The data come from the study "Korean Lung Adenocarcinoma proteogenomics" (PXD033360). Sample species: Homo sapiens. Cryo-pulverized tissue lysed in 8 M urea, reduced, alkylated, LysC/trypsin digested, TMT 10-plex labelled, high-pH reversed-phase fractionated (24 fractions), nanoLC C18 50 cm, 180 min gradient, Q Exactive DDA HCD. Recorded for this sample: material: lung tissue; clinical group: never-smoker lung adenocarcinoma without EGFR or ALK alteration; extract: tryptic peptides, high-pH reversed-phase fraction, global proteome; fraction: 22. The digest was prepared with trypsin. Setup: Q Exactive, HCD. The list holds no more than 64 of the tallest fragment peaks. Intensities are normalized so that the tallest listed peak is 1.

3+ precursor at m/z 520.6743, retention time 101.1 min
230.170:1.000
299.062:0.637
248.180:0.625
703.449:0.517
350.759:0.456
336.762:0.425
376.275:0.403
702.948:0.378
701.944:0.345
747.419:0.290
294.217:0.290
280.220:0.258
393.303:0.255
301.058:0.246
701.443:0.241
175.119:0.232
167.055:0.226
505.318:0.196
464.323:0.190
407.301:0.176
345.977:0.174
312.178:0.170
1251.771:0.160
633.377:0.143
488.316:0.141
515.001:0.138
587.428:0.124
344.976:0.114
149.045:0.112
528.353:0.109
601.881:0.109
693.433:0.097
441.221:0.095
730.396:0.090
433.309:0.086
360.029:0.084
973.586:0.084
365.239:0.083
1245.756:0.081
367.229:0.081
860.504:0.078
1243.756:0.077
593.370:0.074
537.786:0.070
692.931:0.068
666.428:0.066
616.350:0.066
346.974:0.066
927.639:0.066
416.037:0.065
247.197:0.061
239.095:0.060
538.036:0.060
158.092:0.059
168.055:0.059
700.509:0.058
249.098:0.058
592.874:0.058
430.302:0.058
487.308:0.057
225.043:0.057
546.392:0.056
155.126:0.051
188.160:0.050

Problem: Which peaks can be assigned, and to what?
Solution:
| m/z | ion |
|---|---|
| 230.170 | intact tag |
| 294.217 | b1(2+) |
| 350.759 | b2(2+) |
| 376.275 | y1 |
| 407.301 | b3(2+) |
| 464.323 | b4(2+) |
| 487.308 | y2-H2O |
| 505.318 | y2 |
| 515.001 | parent-NH3(3+) |
| 528.353 | b5(2+) |
| 587.428 | b1 |
| 592.874 | b6(2+) |
| 593.370 | b6(2+) iso1 |
| 616.350 | y3-NH3 |
| 633.377 | y3 |
| 700.509 | b2 |
| 730.396 | y4-NH3 |
| 747.419 | y4 |
| 860.504 | y5 |
| 927.639 | b4 |
| 973.586 | y6 |

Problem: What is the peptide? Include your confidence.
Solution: (tmt)-K(tmt)LINQEK(tmt)
Confidence: near certain
Other possibilities: none